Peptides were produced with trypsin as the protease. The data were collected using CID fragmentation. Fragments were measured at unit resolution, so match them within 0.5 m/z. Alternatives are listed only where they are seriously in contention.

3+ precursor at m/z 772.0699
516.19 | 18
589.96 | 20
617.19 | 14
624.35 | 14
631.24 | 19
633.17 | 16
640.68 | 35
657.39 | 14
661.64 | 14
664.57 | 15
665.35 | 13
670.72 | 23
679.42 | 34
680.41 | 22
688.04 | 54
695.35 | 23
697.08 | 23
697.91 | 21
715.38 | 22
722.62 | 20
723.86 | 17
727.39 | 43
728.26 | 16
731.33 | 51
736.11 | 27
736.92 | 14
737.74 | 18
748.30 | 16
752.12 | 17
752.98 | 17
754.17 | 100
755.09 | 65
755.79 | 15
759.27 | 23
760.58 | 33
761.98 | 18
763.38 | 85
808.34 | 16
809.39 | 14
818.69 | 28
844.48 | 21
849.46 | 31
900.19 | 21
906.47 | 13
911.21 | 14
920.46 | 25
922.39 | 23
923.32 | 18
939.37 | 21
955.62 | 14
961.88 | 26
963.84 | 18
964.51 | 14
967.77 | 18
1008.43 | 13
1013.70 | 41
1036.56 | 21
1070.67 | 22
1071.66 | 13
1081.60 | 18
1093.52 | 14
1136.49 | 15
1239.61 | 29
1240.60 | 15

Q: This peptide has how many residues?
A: 22 residues.

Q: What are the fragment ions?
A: 516.19 (y4) | 679.42 (y5 +Y) | 808.34 (y6 +E) | 922.39 (y7 +N) | 1136.49 (y9 +TI) | 695.35 (b8) | 1008.43 (b11 +DVV) | 589.96 (b13 2+ +GI) | 640.68 (b14 2+ +T) | 697.08 (b15 2+ +I) | 754.17 (b16 2+ +N) | 818.69 (b17 2+ +E) | 900.19 (b18 2+ +Y) | 1013.70 (b20 2+ +QV) | 1070.67 (b21 2+ +N) | 688.04 (b15-H2O 2+)

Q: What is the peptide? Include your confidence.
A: AIAAHSGSDVVGITINEYQVNR [fairly confident, 90%]

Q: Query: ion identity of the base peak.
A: That's b16 2+ at m/z 754.17, in other words the first 16 residues (AIAAHSGSDVVGITIN), charge 2+.